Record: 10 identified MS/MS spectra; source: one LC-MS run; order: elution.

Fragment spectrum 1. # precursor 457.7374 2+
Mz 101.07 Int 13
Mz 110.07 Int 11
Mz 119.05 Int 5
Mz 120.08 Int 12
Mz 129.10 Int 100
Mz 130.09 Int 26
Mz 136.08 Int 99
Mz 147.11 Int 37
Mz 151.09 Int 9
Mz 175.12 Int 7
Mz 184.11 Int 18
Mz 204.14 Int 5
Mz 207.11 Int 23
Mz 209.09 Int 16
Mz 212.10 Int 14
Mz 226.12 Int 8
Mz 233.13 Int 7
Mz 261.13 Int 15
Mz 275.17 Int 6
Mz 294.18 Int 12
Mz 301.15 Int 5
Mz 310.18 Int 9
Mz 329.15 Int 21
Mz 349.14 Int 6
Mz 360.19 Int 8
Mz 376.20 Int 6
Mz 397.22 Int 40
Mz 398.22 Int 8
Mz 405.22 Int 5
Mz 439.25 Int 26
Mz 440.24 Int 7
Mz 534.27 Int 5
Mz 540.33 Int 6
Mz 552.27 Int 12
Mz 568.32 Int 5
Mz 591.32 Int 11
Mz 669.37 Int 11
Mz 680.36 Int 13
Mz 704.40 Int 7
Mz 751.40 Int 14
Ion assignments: 147.11 y1, 294.18 y2, 552.27 y4, 680.36 y5, 751.40 y6, 376.20 y6++, 129.10 y1-H2O, 130.09 y1-NH3, 405.22 y3-H2O, 207.11 a2, 120.08 immonium F, 136.08 immonium Y
Peptide candidates: {"YAKEEFK": "high, 99%"}
Mods: none | Chemical formula: C43H63N9O13 | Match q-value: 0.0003

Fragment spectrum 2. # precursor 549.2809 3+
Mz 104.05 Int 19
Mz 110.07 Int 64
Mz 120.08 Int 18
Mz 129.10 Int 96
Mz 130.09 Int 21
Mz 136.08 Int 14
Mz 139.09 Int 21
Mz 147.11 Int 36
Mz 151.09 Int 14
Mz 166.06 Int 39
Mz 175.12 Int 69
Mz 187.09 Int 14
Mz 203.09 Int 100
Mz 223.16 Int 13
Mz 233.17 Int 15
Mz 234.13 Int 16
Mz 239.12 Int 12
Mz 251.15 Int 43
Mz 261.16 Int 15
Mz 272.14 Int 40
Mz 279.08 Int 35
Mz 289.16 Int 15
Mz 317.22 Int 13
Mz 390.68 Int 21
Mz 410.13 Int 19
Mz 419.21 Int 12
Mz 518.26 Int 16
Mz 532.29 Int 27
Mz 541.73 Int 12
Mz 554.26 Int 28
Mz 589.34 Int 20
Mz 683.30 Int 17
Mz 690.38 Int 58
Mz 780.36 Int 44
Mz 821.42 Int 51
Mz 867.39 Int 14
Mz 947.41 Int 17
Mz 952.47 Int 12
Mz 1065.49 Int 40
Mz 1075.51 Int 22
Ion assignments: 175.12 y1, 554.26 y4, 683.30 y5, 780.36 y6, 390.68 y6++, 867.39 y7, 1065.49 y9, 251.15 b2, 223.16 a2, 110.07 immonium H, 136.08 immonium Y
Peptide candidates: {"IHTTKPTSPESYER": "high, 99%"}
Mods: none | Chemical formula: C71H112N20O25 | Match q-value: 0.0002
Further peaks fit a co-eluting peptide: M[Oxidation]MMTSGQAVK (2+), giving 147.11 y1, 279.08 b2, 317.22 y3, 410.13 b3, 589.34 y6, 690.38 y7, 821.42 y8, 952.47 y9

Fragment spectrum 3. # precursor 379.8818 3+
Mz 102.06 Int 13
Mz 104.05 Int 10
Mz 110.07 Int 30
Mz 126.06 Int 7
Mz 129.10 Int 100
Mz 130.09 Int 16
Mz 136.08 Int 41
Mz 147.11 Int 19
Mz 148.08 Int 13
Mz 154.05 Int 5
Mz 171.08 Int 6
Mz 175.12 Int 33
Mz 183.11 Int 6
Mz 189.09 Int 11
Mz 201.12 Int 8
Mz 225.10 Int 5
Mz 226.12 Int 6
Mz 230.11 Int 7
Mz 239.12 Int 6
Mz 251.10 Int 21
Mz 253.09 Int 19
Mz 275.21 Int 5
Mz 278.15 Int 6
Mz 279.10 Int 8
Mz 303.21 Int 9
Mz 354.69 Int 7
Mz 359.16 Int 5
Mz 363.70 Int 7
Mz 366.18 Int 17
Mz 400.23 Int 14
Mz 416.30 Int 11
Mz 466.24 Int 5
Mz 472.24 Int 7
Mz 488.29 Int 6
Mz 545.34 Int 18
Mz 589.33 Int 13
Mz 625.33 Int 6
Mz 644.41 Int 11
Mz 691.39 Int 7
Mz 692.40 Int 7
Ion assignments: 175.12 y1, 303.21 y2, 416.30 y3, 545.34 y4, 644.41 y5, 102.06 immonium E, 136.08 immonium Y
Peptide candidates: {"SKDYVELKR": "high, 98%"}
Mods: none | Chemical formula: C50H84N14O16 | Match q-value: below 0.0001

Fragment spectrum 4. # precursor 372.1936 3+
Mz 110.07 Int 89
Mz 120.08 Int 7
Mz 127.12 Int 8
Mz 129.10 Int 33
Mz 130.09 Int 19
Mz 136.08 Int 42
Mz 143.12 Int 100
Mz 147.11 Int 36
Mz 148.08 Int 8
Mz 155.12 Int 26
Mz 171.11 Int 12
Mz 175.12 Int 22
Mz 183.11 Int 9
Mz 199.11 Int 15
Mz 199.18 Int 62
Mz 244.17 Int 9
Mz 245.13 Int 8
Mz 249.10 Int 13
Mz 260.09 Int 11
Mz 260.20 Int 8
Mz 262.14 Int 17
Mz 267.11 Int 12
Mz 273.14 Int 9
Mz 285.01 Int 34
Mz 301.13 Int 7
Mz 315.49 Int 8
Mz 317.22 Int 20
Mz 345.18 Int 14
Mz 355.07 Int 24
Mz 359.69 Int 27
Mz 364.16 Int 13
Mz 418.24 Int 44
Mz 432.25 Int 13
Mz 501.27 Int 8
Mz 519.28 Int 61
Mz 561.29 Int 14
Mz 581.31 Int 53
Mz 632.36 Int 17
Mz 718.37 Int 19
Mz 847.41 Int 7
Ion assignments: 175.12 y1, 418.24 y4, 581.31 y5, 718.37 y6, 359.69 y6++, 847.41 y7, 315.49 y8+++, 171.11 b2, 245.13 y2-NH3, 143.12 a2, 249.10 int(EH-H2O), 267.11 int(EH), 273.14 int(HY-CO), 301.13 int(HY), 364.16 int(PEH), 110.07 immonium H, 136.08 immonium Y
Peptide candidates: {"GLPEHYGVSR": "high, 99%"}
Mods: none | Chemical formula: C49H75N15O15 | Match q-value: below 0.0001

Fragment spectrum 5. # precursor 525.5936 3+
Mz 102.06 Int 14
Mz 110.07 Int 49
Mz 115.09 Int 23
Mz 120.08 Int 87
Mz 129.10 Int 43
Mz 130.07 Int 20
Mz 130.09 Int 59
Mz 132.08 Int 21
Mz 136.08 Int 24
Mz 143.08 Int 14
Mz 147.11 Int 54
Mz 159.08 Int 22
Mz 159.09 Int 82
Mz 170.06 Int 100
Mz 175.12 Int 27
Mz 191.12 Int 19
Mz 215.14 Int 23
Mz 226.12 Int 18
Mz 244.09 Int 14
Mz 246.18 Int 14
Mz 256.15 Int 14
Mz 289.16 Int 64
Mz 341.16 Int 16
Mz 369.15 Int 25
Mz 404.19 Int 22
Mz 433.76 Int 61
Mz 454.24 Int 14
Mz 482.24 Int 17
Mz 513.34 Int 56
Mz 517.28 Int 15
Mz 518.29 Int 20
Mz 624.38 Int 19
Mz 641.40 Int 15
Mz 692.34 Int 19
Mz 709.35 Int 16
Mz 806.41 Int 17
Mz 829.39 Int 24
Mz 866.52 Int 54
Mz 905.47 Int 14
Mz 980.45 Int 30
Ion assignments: 175.12 y1, 289.16 y2, 404.19 y3, 517.28 y4, 980.45 y8, 482.24 b5, 454.24 a5, 369.15 int(GSSH), 110.07 immonium H, 120.08 immonium F
Peptide candidates: {"IGSSHISFNDIDNR": "fairly high, 90%"}
Mods: none | Chemical formula: C66H103N21O24 | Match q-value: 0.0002

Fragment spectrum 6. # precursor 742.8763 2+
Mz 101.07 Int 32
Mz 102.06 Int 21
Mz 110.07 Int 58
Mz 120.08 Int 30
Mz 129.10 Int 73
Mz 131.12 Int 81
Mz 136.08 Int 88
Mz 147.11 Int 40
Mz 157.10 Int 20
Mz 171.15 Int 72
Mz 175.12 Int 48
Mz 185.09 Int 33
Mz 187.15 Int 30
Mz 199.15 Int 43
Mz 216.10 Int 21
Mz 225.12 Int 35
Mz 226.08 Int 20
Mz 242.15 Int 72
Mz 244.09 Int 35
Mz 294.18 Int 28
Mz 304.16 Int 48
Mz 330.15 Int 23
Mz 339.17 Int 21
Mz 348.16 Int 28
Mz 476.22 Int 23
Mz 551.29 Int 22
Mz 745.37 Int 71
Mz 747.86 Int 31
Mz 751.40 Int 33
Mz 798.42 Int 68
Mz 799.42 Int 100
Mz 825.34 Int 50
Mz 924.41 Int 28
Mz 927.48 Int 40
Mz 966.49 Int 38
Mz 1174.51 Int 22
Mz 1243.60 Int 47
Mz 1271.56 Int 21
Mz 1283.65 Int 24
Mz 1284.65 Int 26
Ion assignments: 147.11 y1, 294.18 y2, 551.29 y4, 751.40 y6, 1243.60 y10, 242.15 b2, 129.10 y1-H2O, 225.12 b2-NH3, 330.15 int(QSN), 101.07 immonium Q, 102.06 immonium E, 120.08 immonium F, 136.08 immonium Y
Peptide candidates: {"LQSNYQSLEQFK": "fairly high, 90%"}
Mods: none | Chemical formula: C66H101N17O22 | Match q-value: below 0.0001

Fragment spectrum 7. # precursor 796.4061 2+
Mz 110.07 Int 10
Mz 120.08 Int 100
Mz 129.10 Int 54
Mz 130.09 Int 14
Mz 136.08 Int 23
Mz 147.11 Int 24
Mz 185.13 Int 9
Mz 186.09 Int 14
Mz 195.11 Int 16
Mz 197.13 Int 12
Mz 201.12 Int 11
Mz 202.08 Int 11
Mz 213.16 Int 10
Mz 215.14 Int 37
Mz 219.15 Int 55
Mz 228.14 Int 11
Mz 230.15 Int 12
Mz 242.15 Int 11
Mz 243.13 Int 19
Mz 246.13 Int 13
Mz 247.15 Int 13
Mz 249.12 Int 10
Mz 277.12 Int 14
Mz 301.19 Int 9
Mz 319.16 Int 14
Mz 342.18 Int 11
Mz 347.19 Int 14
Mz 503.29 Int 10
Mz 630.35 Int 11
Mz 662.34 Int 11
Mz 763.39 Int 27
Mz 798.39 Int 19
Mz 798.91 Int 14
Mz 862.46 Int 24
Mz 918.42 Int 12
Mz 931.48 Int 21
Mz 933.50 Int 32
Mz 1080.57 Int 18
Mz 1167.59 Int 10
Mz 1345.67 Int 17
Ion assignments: 147.11 y1, 319.16 y3, 503.29 y5, 931.48 y9, 1345.67 y14, 247.15 b2, 129.10 y1-H2O, 130.09 y1-NH3, 219.15 a2, 202.08 int(GGS), 242.15 int(AIG), 120.08 immonium F
Peptide candidates: {"FVGGSNVADLEAIGDK": "fairly high, 90%"}
Mods: none | Chemical formula: C69H110N18O25 | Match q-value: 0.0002

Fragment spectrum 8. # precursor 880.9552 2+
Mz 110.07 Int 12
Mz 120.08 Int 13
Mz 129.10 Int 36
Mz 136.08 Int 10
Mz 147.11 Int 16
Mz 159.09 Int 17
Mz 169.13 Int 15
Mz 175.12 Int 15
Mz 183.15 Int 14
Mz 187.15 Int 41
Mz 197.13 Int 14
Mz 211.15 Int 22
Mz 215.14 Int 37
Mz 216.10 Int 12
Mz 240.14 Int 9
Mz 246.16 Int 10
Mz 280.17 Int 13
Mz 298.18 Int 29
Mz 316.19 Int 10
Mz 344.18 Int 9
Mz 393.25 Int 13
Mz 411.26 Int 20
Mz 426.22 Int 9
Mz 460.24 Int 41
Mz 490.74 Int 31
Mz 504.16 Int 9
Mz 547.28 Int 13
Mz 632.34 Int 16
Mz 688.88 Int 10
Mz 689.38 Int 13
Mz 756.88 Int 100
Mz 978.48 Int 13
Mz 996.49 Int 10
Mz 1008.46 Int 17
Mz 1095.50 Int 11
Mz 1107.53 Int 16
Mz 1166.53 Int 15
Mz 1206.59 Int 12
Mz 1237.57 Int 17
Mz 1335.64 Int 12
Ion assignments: 147.11 y1, 460.24 y4, 1095.50 y9, 1166.53 y10, 1237.57 y11, 211.15 b2, 411.26 b4, 129.10 y1-H2O, 393.25 b4-H2O, 183.15 a2, 280.17 int(PVT-H2O), 298.18 int(PVT), 120.08 immonium F
Peptide candidates: {"LPVTLAATEEFEPSEK": "fairly high, 90%"}
Mods: none | Chemical formula: C79H125N17O28 | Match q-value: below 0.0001

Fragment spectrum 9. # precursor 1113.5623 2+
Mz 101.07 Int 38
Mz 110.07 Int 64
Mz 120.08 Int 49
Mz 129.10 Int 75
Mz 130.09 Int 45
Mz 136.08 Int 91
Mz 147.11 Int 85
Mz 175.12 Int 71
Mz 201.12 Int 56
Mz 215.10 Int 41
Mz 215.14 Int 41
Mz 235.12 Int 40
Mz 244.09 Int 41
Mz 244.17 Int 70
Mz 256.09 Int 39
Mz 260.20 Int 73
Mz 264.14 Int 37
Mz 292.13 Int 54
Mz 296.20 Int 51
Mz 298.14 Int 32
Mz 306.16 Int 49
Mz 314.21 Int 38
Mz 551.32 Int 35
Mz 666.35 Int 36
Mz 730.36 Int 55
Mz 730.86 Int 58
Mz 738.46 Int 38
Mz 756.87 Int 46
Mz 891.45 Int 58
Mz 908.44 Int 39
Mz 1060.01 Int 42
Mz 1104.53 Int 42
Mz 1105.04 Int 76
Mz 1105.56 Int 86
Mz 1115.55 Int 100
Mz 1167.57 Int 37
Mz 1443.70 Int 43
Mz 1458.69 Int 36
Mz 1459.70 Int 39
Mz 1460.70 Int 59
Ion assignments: 147.11 y1, 260.20 y2, 551.32 y4, 666.35 y5, 292.13 b2, 129.10 y1-H2O, 130.09 y1-NH3, 101.07 a1, 264.14 a2, 306.16 int(PHA), 110.07 immonium H, 136.08 immonium Y
Peptide candidates: {"QYVSPHAYLSSDVIDQYIK": "fairly high, 90%"}
Mods: none | Chemical formula: C102H152N24O32 | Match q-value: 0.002

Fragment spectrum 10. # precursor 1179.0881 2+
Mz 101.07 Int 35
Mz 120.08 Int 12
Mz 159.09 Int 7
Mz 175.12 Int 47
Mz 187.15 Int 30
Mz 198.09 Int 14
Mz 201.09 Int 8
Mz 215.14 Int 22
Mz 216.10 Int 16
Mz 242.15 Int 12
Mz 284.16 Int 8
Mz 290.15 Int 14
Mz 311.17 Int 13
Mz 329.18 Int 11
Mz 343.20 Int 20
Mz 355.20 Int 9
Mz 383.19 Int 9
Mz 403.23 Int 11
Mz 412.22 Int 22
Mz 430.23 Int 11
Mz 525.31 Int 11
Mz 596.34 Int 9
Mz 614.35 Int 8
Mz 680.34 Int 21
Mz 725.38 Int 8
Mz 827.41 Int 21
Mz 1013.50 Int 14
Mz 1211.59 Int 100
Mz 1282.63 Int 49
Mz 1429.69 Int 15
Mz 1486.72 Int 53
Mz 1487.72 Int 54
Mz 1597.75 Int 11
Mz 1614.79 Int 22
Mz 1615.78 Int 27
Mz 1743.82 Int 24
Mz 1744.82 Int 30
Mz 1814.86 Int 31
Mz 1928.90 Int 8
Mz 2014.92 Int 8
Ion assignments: 175.12 y1, 290.15 y2, 403.23 y3, 680.34 y5, 827.41 y6, 1013.50 y7, 1211.59 y9, 1282.63 y10, 1429.69 y11, 1486.72 y12, 1614.79 y13, 1743.82 y14, 1814.86 y15, 215.14 b2, 343.20 b3, 430.23 b4, 614.35 b6, 1597.75 y13-NH3, 412.22 b4-H2O, 525.31 b5-H2O, 596.34 b6-H2O, 725.38 b7-H2O, 187.15 a2, 198.09 int(QS-H2O), 201.09 int(AE), 216.10 int(QS), 242.15 int(LQ), 311.17 int(LQS-H2O), 329.18 int(LQS), 101.07 immonium Q, 120.08 immonium F, 159.09 immonium W, 1487.72 y12 iso1, 1615.78 y13 iso1, 1744.82 y14 iso1
Peptide candidates: {"TLQSLAEQGFAPTWFNYIDR": "high, 99%"}
Mods: none | Chemical formula: C109H157N27O32 | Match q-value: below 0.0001

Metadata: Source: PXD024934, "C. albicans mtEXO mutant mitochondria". The sample is from Candida albicans. Experimental condition: material: isolated mitochondria; extract: FASP trypsin digest. The enzyme used for digestion was trypsin. The mass spectrometer used was LTQ Orbitrap Elite, with HCD as the fragmentation method.